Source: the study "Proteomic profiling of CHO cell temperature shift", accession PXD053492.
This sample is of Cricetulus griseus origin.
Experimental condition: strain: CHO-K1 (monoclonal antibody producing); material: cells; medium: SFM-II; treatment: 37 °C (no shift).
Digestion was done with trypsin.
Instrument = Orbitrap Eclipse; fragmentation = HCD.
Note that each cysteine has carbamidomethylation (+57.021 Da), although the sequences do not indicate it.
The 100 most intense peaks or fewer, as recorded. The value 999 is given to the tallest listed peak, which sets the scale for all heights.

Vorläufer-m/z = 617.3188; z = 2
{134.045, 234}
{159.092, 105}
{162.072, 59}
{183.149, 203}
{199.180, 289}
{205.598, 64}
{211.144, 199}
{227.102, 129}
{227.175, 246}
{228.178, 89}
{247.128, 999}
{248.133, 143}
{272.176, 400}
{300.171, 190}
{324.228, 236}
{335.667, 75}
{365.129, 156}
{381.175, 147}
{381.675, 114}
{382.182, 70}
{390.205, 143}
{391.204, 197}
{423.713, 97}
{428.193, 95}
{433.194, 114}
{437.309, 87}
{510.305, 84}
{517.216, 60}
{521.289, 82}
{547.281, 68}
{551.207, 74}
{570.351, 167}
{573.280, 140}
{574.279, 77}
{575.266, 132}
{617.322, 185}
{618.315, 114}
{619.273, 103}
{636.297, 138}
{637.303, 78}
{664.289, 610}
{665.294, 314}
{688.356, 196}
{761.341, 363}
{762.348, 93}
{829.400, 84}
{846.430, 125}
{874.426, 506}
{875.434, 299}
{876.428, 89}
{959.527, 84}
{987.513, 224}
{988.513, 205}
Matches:
- WLFGCPLLLD, 99%
Modifications: only the fixed ones
Theoretical neutral mass: 1232.6264 Da
Intensity explained: 73%
Bonds covered: 6 of 9
Precursor neutral mass: 1232.623 Da
Termini: one end was not made by the enzyme
Residues whose order the peaks leave open: W1-L2, F3-C5
Labelled peaks: y2 at 247.128 | b5 at 664.289 | b7 at 874.426 | a2 at 272.176 | b6 at 761.341 | b5 iso1 at 665.294 | b7 iso1 at 875.434 | internal-LL-CO at 199.180 | internal-LL at 227.175 | internal-PLL at 324.228 | y1 at 134.045 | b8 at 987.513 | b8 iso1 at 988.513 | internal-PL-CO at 183.149 | internal-PL at 211.144 | b2 at 300.171 | precursor 2+ at 617.322 | y5 at 570.351 | internal-FGC at 365.129 | y2 iso1 at 248.133 | a5 at 636.297 | a7 at 846.430 | Imm-W at 159.092 | internal-GCPL at 428.193 | b6 iso1 at 762.348 | internal-LL iso1 at 228.178 | internal-PLLL at 437.309 | a5 iso1 at 637.303